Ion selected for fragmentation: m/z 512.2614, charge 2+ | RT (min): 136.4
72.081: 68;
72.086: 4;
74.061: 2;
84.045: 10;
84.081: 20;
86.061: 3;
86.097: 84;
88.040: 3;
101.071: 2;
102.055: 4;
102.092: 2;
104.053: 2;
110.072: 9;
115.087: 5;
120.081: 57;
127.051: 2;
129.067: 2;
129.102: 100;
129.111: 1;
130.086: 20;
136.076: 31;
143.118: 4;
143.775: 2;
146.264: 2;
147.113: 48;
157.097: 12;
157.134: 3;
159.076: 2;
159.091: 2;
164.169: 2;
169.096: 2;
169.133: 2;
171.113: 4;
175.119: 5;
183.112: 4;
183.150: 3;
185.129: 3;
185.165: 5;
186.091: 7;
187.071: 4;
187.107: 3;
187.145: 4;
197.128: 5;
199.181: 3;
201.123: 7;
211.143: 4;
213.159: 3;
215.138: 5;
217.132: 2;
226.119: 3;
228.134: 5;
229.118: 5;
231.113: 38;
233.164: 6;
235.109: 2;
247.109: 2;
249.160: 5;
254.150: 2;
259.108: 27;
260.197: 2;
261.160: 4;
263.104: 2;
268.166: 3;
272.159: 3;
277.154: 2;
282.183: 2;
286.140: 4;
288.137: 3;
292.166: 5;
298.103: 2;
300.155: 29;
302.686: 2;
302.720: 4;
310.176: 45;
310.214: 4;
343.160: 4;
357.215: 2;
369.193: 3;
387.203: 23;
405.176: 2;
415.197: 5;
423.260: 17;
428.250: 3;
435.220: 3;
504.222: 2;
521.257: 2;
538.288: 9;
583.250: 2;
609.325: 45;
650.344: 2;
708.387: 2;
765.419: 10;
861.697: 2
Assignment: [Gln->pyro-Glu]-QFGVADLYK
Match confidence: 99%
Mods: cyclisation to pyroglutamate on the N-terminus; Molecular formula: C49H70N10O14; Calculated mass: 1022.5073 Da; Explained intensity: 82%; Bonds covered: 7 of 8; Protein match: ATP synthase F(0) complex subunit e, mitochondrial (CELE_R04F11.2, Q21732); Position in protein: 97-105; Order not shown by the fragments: Q1-F2
Peak assignments: 72.08 -> imm. V; 84.05 -> a1; 84.08 -> imm. K-17; 86.10 -> imm. L/I; 88.04 -> imm. D; 101.07 -> imm. Q; 120.08 -> imm. F; 129.10 -> y1-18; 130.09 -> y1-17; 136.08 -> imm. Y; 143.12 -> VA-28 internal; 147.11 -> y1; 157.10 -> GV internal; 159.08 -> AD-28 internal; 171.11 -> VA internal; 187.07 -> AD internal; 201.12 -> DL-28 internal; 228.13 -> GVA internal; 229.12 -> DL internal; 231.11 -> a2; 249.16 -> LY-28 internal; 259.11 -> b2; 277.15 -> LY internal; 286.14 -> VAD internal; 288.14 -> a3; 292.17 -> y2-18; 300.16 -> ADL internal; 310.18 -> y2; 343.16 -> GVAD internal; 387.20 -> a4; 415.20 -> b4; 423.26 -> y3; 521.26 -> y4-17; 538.29 -> y4; 583.25 -> b6-18; 609.33 -> y5; 708.39 -> y6; 765.42 -> y7

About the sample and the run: The study's record names Caenorhabditis elegans and Homo sapiens. Peptides were generated by digestion with trypsin. Which instrument and fragmentation? Q Exactive HF and HCD.